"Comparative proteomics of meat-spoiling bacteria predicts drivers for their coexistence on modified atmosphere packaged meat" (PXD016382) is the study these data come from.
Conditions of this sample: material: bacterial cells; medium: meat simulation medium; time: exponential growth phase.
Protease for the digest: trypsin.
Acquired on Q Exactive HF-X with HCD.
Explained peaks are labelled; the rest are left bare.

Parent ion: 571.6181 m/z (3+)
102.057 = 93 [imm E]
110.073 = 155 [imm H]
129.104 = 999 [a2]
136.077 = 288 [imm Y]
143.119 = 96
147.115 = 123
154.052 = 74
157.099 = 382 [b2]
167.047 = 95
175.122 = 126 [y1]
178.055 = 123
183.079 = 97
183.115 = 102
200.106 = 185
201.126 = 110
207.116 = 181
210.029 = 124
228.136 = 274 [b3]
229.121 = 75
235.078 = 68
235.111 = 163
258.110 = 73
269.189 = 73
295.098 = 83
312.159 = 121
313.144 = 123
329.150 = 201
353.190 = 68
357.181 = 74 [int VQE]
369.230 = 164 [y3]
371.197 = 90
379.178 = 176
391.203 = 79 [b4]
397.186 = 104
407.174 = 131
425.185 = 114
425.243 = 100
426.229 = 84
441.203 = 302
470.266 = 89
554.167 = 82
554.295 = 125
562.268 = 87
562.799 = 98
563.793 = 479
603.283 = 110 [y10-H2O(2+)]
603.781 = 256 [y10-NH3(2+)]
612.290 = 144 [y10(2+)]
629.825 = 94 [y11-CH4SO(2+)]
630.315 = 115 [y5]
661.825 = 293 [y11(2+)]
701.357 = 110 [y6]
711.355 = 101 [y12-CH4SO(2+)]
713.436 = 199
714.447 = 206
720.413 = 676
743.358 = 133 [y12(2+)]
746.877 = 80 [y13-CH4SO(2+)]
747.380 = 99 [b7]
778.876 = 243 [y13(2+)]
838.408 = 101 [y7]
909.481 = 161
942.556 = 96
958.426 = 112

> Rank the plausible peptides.
GVAYVQEQHANM[Oxidation]PPR
ID confidence: secure, 99%
Other contenders: -

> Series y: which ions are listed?
y1, y3, y5, y6, y7, y10, y11, y12 and y13.

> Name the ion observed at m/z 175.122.
mz=175.122; ion=y1; description=the last residue (R), charge 1+